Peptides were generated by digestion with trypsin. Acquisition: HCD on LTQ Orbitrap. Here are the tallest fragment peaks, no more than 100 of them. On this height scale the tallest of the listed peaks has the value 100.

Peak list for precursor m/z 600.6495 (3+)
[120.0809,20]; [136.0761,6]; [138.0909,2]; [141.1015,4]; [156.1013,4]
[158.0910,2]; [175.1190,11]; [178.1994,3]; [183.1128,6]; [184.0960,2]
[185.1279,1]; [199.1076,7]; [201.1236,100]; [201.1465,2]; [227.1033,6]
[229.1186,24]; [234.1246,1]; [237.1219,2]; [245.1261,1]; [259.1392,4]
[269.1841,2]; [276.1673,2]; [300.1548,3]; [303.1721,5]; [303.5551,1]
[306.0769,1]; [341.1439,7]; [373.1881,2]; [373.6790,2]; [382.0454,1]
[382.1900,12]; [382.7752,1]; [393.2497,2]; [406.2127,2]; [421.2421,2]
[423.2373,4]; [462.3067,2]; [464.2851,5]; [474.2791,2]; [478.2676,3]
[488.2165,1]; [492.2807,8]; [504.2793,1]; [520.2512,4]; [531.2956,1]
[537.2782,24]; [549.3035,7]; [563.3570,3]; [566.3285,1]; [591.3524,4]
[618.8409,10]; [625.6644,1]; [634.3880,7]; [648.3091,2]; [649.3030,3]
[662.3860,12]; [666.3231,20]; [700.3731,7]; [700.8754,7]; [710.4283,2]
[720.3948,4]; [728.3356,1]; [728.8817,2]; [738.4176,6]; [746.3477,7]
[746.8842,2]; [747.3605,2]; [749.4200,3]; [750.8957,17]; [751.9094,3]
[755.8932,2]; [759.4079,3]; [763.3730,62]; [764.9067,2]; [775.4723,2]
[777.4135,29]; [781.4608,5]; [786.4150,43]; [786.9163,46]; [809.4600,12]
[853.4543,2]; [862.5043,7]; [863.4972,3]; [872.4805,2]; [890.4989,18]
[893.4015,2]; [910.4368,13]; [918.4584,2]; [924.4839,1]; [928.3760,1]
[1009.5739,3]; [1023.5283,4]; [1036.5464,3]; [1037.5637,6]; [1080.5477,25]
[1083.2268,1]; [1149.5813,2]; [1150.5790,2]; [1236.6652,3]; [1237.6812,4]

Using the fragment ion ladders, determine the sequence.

Precursor: m/z 600.6495; charge: 3+; neutral mass: 1798.927 Da.

The y series goes from the C-terminus, and its starting value is water plus a proton (19.018):
y1 175.1190: +156.1012 = R
y2 276.1673: +101.0483 = T
y3 423.2373: +147.0700 = F
y4 537.2782: +114.0409 = N
y5 666.3231: +129.0449 = E
y6 763.3730: +97.0499 = P
y7 910.4368: +147.0638 = F
y8 1023.5283: +113.0915 = L/I
y9 1080.5477: +57.0194 = G
y10 1236.6652: +156.1175 = K(+28.03)
What is left from the last y ion to MH+: 563.27 = a gap (residues unknown)

b-ion series, N-terminus onward, starting at 1.007 (a proton):
b2 229.1186: +228.1113 = a gap that could be D + L/I, or E + V, or M + P
b3 300.1548: +71.0362 = A
b ion 720.3948: +420.2400 = a gap (residues unknown)
b ion 777.4135: +57.0187 = G
b ion 890.4989: +113.0854 = L/I
b ion 1037.5637: +147.0648 = F

From b 300.1548, y 1236.6652 and the neutral mass: 264.12 = a gap that could be T + Y

What the steps support is (228.1113 Da)A(264.12 Da)K[+28.0313]GLFPENFTR; they leave the rest open. I and L are not distinguished.

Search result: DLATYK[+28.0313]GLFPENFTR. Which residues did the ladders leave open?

DL accounts for the 228.1113 gap (calc. 228.111).
TY accounts for the 264.12 gap (calc. 264.111).
Whole peptide: calculated 1798.925 Da, measured 1798.927.

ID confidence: high, 90%
Peak assignments: 120.0809 [imm F], 136.0761 [imm Y], 158.0910 [y_1-17], 175.1190 [y_1], 185.1279 [LA internal], 199.1076 [PE-28 internal], 201.1236 [a_2], 227.1033 [PE internal], 229.1186 [b_2], 245.1261 [FP internal], 259.1392 [y_2-17], 276.1673 [y_2], 300.1548 [b_3], 341.1439 [PEN internal], 373.1881 [y_6-18(2+)], 373.6790 [y_6-17(2+)], 382.1900 [y_6(2+)], 406.2127 [y_3-17], 421.2421 [TYK[+28.0313] internal], 423.2373 [y_3], 478.2676 [TYK[+28.0313]G internal], 488.2165 [FPEN internal], 492.2807 [ATYK[+28.0313] internal], 520.2512 [y_4-17], 537.2782 [y_4], 618.8409 [y_10(2+)], 648.3091 [y_5-18], 666.3231 [y_5], 700.3731 [y_11(2+)], 700.8754 [y_11(2+) 13C], 720.3948 [b_6], 746.3477 [y_6-17], 749.4200 [a_7], 750.8957 [y_12(2+)], 759.4079 [b_7-18], 763.3730 [y_6], 777.4135 [b_7], 786.4150 [y_13(2+)], 786.9163 [y_13(2+) 13C], 862.5043 [a_8], 872.4805 [b_8-18], 890.4989 [b_8], 910.4368 [y_7], 1009.5739 [a_9], 1023.5283 [y_8], 1037.5637 [b_9], 1080.5477 [y_9], 1236.6652 [y_10]